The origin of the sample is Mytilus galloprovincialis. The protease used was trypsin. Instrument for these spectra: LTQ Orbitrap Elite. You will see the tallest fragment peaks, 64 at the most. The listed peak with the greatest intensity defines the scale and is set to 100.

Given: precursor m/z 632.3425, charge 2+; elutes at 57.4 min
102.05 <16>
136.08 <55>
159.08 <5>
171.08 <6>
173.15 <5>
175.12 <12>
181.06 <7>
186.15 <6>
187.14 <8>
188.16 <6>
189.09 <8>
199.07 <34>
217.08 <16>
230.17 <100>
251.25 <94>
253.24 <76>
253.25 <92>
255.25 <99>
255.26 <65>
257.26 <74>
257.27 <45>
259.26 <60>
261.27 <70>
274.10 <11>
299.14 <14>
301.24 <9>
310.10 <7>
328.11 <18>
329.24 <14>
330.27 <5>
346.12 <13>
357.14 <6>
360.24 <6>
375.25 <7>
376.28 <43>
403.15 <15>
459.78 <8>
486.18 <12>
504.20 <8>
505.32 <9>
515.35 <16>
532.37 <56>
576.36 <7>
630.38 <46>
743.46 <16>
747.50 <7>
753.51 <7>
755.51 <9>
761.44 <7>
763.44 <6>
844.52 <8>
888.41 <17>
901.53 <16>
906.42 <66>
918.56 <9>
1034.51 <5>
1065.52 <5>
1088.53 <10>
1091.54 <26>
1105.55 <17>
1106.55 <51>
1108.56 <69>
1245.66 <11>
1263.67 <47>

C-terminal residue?
K, that is, lysine.

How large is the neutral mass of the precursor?
1262.670 Da; that is (m/z − 1.00728) times 2.

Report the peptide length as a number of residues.
9 residues.

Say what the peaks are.
y_1 +K[+229.1629] (376.28) | y_6 (918.56) | y_6²⁺ (459.78) | b_2 +[+42.0106]-SS (217.08) | b_3 +E (346.12) | b_4 +G (403.15) | b_5 +T (504.20) | b_8 +IDR (888.41) | y_2-NH3 (515.35) | y_3-NH3 (630.38) | y_4-NH3 (743.46) | y_5-NH3 (844.52) | y_6-NH3 (901.53) | b_2-H2O (199.07) | b_3-H2O (328.11) | b_5-H2O (486.18) | a_1 (102.05) | a_2 (189.09) | precursor (1263.67) | int(SEG) (274.10) | whole tag (230.17)

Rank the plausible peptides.
[+42.0106]-SSEGTIDRK[+229.1629]
Confidence in the match: 99%

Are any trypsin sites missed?
The enzyme failed to cut after R8, giving a count of 1.

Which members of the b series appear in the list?
b2, b3, b4, b5 and b8.